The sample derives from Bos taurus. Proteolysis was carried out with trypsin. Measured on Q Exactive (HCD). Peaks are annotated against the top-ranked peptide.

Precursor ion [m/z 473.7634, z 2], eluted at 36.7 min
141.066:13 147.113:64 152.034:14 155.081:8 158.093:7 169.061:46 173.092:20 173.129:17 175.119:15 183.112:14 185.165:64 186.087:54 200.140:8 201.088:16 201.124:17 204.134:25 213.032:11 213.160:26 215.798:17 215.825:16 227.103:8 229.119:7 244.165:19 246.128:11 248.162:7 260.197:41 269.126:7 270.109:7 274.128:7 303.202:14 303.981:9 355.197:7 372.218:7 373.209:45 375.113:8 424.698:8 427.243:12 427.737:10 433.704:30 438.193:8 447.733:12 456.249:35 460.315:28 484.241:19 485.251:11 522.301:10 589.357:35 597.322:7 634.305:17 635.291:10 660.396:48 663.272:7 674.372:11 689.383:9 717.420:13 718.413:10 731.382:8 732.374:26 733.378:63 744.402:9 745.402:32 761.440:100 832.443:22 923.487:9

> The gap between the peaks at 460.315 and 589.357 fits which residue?
The observed gap, 129.042, agrees with the residue mass of glutamate (E), 129.043.

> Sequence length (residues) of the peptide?
The peptide is 9 residues long.

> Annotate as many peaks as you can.
y1 +K = 147.113, y2 +L = 260.197, y4 +SL = 460.315, y5 +E = 589.357, y6 +A = 660.396, y7 +T = 761.440, b2 +GQ = 186.087, y7-H2O^2 = 372.218, b2-NH3 = 169.061, b3-H2O = 269.126, b3-NH3 = 270.109, a2 = 158.093

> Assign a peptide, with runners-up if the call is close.
GQTAESLLK, 0.99

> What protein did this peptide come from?
NADPH oxidase 2 (CYBB, O46522), residues 230 to 238.

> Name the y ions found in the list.
y1, y2, y4, y5, y6 and y7.

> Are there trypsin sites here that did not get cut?
It has none.

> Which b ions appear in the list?
b2.